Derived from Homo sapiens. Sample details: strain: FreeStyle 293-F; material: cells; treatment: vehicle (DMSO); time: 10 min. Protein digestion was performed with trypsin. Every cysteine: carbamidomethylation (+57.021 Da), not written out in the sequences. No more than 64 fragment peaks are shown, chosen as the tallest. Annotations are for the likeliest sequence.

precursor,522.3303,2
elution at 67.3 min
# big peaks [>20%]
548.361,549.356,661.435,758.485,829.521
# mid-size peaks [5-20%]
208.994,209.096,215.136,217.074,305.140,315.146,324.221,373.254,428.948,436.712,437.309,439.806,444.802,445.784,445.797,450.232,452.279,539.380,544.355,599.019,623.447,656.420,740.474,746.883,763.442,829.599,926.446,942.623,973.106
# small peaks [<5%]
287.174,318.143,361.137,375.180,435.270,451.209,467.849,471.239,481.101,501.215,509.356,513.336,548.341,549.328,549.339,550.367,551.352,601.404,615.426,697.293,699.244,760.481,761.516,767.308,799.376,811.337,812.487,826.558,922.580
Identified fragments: 215.136 -> b2 | 435.270 -> y3 | 437.309 -> PLLL internal | 513.336 -> p-H2O++ | 548.361 -> y4 | 661.435 -> y5 | 758.485 -> y6 | 812.487 -> y7-NH3 | 829.521 -> y7 | 942.623 -> y8
Top hit: TLAPLLLFR
Reliability: 99%
Not ruled out: none found
Formula: C51H86N12O11
Share of listed intensity explained: 43%
Bond coverage: 6 of 8
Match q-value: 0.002
Protein match: E3 ubiquitin-protein ligase listerin (LTN1, O94822)
Residues: 1385-1393
Observed mass: 1042.646 Da
Peptide ends: one end was not made by the enzyme
Order taken from the database: L7-R9